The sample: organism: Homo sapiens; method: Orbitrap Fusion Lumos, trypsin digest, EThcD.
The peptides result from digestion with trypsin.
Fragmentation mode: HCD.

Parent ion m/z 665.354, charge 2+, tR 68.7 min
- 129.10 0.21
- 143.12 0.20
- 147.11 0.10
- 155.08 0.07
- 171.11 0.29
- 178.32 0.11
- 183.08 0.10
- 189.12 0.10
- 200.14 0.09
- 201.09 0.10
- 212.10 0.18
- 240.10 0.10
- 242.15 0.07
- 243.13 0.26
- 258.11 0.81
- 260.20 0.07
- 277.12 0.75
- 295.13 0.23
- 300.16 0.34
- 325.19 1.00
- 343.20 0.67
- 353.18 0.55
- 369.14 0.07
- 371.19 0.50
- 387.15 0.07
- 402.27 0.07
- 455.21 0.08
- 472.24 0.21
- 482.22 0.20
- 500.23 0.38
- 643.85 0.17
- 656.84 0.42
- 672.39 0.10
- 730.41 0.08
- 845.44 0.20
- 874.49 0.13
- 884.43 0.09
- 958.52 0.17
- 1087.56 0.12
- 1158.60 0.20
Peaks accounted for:
mz,ion
129.10,y1-H2O
147.11,y1
260.20,y2
402.27,y4
500.23,b9^2
656.84,precursor-NH3^2
730.41,y7
845.44,y8
958.52,y9
1087.56,y10
1158.60,y11
Match: [+43.0058]-KAELDQAEAALK
Conf.: 0.70
Also possible: K[+43.0058]AELDQAEAALK - 0.20
Neutral mass: 1328.693 Da